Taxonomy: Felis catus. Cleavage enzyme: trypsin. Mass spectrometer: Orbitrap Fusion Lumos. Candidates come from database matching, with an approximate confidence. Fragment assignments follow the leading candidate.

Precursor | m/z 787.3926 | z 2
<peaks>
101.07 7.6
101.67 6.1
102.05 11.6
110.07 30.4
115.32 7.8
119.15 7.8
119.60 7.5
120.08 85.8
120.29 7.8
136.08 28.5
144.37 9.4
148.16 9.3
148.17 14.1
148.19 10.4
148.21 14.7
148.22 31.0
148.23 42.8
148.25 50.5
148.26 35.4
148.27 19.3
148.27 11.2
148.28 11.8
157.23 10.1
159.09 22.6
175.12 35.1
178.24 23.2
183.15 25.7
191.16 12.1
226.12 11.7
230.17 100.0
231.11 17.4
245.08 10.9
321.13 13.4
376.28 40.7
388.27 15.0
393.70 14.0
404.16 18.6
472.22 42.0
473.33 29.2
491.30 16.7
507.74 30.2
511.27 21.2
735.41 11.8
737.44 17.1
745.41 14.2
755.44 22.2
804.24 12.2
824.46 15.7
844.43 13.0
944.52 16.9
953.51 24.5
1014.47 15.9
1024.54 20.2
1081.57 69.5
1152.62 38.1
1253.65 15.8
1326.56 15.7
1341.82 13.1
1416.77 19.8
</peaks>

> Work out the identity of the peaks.
imm F	120.08
y10	1081.57
y11	1152.62
y1	175.12
imm H	110.07
y8	953.51
y4	511.27
y9	1024.54
b3-H2O	404.16
y6	737.44
y12	1253.65
y7	824.46
b2	321.13
imm E	102.05
imm Q	101.07

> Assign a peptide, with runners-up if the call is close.
[Acetyl]-MFTAGAESLLHQAR, 0.99

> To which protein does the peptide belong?
Adaptor related protein complex 5 subunit zeta 1 (AP5Z1, A0ABI7WGK7), residues 1 to 14.

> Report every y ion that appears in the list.
y1, y4, y6, y7, y8, y9, y10, y11 and y12.